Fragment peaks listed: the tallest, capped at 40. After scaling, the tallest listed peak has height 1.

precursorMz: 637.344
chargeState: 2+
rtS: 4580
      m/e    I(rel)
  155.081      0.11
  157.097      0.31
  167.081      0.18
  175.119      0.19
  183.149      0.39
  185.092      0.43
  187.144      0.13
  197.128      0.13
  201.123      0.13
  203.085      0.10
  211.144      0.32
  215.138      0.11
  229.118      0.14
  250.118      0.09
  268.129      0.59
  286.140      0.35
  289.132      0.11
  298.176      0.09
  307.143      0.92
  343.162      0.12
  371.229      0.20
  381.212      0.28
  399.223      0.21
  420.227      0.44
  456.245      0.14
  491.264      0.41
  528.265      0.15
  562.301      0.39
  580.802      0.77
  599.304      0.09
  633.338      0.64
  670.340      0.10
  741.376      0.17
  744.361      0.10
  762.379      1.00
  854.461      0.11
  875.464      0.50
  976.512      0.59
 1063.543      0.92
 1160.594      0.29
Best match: IPSTIEAAALC[+57.0215]K
Estimated confidence: 99%
Not ruled out: none found
Share of listed intensity explained: 90%; Bond coverage: 10 of 11; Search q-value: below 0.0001; Species: Ruegeria pomeroyi; Measured neutral mass: 1272.673 Da; Residues the ladder does not order: C11-K12
Peak annotations: 307.143: y2 +C[+57.0215]K, 420.227: y3 +L, 491.264: y4 +A, 562.301: y5 +A, 633.338: y6 +A, 762.379: y7 +E, 875.464: y8 +I, 976.512: y9 +T, 1063.543: y10 +S, 1160.594: y11 +P, 580.802: y11^2, 211.144: b2 +IP, 298.176: b3 +S, 399.223: b4 +T, 854.461: b9, 289.132: y2-H2O, 381.212: b4-H2O, 183.149: a2, 371.229: a4, 157.097: int(PS-CO), 167.081: int(PS-H2O), 185.092: int(PS), 187.144: int(TI-CO), 197.128: int(TI-H2O), 215.138: int(TI), 268.129: int(PST-H2O), 286.140: int(PST), 343.162: int(EAAA), 528.265: int(PSTIE), 599.304: int(PSTIEA)

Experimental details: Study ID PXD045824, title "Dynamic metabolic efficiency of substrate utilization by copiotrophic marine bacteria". The study's record names Alteromonas macleodii and Ruegeria pomeroyi DSS-3. Conditions of this sample: strain: DSS-3; material: cells; medium: acetate. Cleavage enzyme: trypsin. Run on Orbitrap Fusion.